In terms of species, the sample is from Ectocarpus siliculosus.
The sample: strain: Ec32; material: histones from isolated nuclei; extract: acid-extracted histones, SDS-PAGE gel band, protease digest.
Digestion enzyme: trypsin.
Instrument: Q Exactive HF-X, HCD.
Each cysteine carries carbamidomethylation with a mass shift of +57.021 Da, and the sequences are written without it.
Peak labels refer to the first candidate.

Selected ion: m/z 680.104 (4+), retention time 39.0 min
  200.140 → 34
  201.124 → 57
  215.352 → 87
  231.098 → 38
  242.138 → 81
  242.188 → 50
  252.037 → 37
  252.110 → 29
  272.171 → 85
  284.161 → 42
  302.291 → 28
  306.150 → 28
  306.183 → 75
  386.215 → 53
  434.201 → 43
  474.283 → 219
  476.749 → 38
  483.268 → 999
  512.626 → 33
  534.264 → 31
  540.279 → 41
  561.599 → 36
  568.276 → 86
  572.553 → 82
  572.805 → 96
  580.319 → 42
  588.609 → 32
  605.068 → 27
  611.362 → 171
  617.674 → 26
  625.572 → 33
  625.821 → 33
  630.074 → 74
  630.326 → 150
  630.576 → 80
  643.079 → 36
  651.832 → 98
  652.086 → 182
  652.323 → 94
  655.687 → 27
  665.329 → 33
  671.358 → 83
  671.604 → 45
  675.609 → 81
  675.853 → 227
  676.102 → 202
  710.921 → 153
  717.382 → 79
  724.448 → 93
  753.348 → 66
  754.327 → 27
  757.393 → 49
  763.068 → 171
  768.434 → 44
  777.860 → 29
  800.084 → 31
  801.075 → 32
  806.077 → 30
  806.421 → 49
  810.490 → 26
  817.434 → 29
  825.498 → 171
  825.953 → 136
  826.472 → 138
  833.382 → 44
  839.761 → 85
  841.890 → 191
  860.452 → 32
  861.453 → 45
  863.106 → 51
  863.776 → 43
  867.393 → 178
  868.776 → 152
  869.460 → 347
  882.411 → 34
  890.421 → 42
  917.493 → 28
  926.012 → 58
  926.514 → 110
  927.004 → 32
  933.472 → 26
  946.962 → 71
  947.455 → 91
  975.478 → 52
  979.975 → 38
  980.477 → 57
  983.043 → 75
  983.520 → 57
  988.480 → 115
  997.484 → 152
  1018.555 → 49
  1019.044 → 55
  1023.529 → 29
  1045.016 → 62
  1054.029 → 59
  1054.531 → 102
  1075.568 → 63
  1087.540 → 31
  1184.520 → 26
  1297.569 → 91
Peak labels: 272.171 is y2 +PR; 386.215 is y3 +N; 483.268 is y4 +P; 242.138 is y4++; 611.362 is y5 +K; 306.183 is y5++; 724.448 is y6 +L; 825.498 is y7 +T; 710.921 is y12++; 474.283 is y12+++; 768.434 is y13++ +D; 512.626 is y13+++; 825.953 is y14++ +D; 869.460 is y15++ +S; 926.012 is y16++ +L; 617.674 is y16+++; 983.043 is y17++ +N; 655.687 is y17+++; 1018.555 is y18++ +A; 1075.568 is y19++ +N; 717.382 is y19+++; 763.068 is y20+++ +H; 806.077 is y21+++ +E; 839.761 is y22+++ +T; 630.074 is y22++++; 868.776 is y23+++ +S; 651.832 is y23++++; 201.124 is b2 +LS; 568.276 is b5 +TEH; 753.348 is b7 +NA; 867.393 is b8 +N; 434.201 is b8++; 980.477 is b9 +L; 534.264 is b10++ +S; 1297.569 is b12 +DD; 777.860 is b14++ +TR; 841.890 is b15++ +Q; 561.599 is b15+++; 890.421 is b16++ +P; 946.962 is b17++ +L; 997.484 is b18++ +T; 665.329 is b18+++; 1054.029 is b19++ +L; 817.434 is y14-NH3++; 860.452 is y15-H2O++; 917.493 is y16-NH3++; 284.161 is b3-H2O; 833.382 is b15-NH3++; 988.480 is b18-H2O++; 1045.016 is b19-H2O++; 540.279 is a5; 675.609 is prec-H2O++++; 675.853 is prec-NH3++++; 231.098 is internal TE; 242.188 is internal LK; 252.110 is internal HN; 630.326 is y22++++ 13C; 630.576 is y22++++ 13C2; 652.086 is y23++++ 13C; 676.102 is prec-NH3++++ 13C; 926.514 is y16++ 13C; 947.455 is b17++ 13C; 1054.531 is b19++ 13C
Best hit: LSTEHNANLSDDTRQPLTLKPNPR
Estimated probability: 99%
Share of listed intensity explained: 79%
Bonds covered: 21 of 23
Species: Ectocarpus siliculosus
Observed mass: 2716.387 Da
Residues whose order the peaks leave open: T13-R14, P23-R24